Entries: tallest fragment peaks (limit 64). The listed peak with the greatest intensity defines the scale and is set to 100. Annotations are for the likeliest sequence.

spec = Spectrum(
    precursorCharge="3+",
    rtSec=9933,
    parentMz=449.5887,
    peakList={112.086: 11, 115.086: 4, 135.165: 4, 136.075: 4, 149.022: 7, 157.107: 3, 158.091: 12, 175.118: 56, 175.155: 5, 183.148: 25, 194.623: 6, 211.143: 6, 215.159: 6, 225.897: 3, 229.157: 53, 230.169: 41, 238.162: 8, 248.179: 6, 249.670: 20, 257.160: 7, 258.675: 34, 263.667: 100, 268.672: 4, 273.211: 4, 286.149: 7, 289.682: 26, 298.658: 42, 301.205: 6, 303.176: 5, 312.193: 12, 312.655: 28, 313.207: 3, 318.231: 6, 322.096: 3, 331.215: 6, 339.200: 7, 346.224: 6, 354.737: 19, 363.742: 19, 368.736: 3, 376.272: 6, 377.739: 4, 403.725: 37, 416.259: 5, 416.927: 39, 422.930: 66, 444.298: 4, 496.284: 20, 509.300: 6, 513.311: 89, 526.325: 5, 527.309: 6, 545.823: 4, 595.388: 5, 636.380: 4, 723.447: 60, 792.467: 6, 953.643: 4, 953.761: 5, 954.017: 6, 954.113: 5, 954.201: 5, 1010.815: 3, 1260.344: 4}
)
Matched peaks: 175.118: y1 +R, 303.176: y2 +Q, 416.259: y3 +L, 513.311: y4 +P, 257.160: y4^2, 723.447: y6 +PI, 301.205: b1 +[+229.1629]-A, 229.157: b2^2 +R, 312.655: b3^2 +S[+79.9663], 157.107: y1-H2O, 158.091: y1-NH3, 286.149: y2-NH3, 496.284: y4-NH3, 792.467: y7-H3PO4, 526.325: b3-H3PO4, 263.667: b3-H3PO4^2, 312.193: b4-H3PO4^2, 368.736: b5-H3PO4^2, 273.211: a1, 416.927: precursor-H3PO4^3, 183.148: int. PI-CO, 211.143: int. PI, 339.200: int. PLQ, 112.086: imm(R-NH3), 230.169: intact tag
Call: [+229.1629]-ARS[+79.9663]PIPLQR (99%)
Chemical formula: C53[13C]4H101N17[15N]O17P
Error: +0.6 ppm
Matched intensity: 60%
Cleavages seen: 7 of 8
Source protein: PPPDE domain-containing protein (CHLRE_12g533600v5, A0A2K3D510)
Protein positions: 809-817
Organism: Chlamydomonas reinhardtii
Measured neutral mass: 1345.744 Da
Stretches of unproven order: P4-I5

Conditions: The sample material stems from Chlamydomonas reinhardtii. Sample details: method: TMT 6-plex, Q Exactive Plus. Proteolysis was carried out with trypsin. The fragments were produced by HCD.